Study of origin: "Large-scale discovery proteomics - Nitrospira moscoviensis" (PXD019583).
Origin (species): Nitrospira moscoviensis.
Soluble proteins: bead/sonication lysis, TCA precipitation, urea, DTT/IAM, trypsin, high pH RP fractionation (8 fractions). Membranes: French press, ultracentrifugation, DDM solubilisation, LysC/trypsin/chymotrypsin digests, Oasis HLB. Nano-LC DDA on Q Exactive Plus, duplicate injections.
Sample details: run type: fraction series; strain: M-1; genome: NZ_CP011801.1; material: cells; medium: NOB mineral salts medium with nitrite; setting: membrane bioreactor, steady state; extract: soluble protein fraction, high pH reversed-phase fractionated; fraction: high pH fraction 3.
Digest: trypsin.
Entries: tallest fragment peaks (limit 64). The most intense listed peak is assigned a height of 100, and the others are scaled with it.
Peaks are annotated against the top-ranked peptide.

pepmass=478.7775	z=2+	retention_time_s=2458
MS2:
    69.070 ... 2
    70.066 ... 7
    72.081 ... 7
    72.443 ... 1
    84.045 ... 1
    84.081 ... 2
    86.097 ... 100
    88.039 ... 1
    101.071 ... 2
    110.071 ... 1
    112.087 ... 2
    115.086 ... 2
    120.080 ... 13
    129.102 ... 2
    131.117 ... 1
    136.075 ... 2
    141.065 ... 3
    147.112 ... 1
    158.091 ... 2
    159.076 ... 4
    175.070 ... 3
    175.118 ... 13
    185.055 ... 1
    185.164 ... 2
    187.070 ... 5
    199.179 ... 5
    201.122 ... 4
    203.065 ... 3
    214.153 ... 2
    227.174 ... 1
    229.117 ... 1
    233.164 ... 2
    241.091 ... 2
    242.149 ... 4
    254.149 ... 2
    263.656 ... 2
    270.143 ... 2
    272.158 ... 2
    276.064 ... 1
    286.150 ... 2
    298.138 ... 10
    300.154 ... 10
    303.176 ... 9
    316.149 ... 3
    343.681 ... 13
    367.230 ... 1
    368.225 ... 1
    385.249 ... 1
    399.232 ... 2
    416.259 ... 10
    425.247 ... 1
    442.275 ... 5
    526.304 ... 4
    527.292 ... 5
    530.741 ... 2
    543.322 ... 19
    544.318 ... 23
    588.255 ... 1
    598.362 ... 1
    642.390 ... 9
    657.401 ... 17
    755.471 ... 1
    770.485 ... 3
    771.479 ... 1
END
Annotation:
| m/z | ion |
|---|---|
| 175.118 | y1 +R |
| 303.176 | y3 +GA |
| 416.259 | y4 +I |
| 544.318 | y5 +Q |
| 657.401 | y6 +I |
| 770.485 | y7 +I |
| 187.070 | b2 +AD |
| 300.154 | b3 +I |
| 158.091 | y1-17 |
| 286.150 | y3-17 |
| 399.232 | y4-17 |
| 527.292 | y5-17 |
| 159.076 | a2 |
| 272.158 | a3 |
| 199.179 | II-28 internal |
| 201.122 | DI-28 internal |
| 214.153 | IQ-28 internal |
| 227.174 | II internal |
| 229.117 | DI internal |
| 242.149 | IQ internal |
| 84.045 | imm Q-17 |
| 86.097 | imm L/I |
| 88.039 | imm D |
| 101.071 | imm Q |
| 112.087 | imm R-17 |
Sequence: ADIIQIGAR
Estimated confidence: almost certain, 99%
Calculated mass: 955.5451 Da; Precursor mass error: -4.8 ppm; Protein match: Phospho-2-dehydro-3-deoxyheptonate aldolase (aroF, A0A0K2G860)